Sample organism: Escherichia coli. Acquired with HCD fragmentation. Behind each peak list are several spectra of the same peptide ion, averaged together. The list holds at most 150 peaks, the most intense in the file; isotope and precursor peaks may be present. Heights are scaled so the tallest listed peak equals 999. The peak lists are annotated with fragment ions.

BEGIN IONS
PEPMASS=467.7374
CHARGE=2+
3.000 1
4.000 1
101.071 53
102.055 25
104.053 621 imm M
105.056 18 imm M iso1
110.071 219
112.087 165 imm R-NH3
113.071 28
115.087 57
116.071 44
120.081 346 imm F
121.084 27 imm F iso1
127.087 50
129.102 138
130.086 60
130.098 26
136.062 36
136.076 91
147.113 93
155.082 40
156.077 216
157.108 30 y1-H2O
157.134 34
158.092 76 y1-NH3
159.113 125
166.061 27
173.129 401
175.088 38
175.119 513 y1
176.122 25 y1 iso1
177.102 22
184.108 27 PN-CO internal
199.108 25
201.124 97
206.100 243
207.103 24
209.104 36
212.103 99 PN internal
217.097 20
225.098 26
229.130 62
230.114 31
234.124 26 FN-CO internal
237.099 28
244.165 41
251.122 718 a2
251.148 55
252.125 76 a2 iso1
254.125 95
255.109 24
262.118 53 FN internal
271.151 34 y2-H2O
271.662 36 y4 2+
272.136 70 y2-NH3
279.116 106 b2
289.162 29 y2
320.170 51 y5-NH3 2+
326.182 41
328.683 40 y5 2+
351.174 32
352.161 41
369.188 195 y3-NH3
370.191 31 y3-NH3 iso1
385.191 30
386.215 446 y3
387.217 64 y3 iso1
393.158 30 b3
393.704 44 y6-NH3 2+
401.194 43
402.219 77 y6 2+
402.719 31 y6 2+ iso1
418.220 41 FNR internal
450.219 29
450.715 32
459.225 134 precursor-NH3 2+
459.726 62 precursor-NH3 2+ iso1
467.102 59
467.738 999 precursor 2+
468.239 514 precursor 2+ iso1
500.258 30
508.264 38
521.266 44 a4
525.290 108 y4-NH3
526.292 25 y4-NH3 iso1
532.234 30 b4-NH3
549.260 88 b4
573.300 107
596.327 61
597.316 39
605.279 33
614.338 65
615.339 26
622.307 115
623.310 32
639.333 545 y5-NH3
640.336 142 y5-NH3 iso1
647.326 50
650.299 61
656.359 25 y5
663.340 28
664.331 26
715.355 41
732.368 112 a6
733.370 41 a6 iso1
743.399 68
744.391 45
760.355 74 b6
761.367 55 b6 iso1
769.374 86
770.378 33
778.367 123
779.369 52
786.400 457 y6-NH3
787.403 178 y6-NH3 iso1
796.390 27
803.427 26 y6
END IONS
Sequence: MFNRPNR - 99%
Mods: none
Protein's organism: Escherichia coli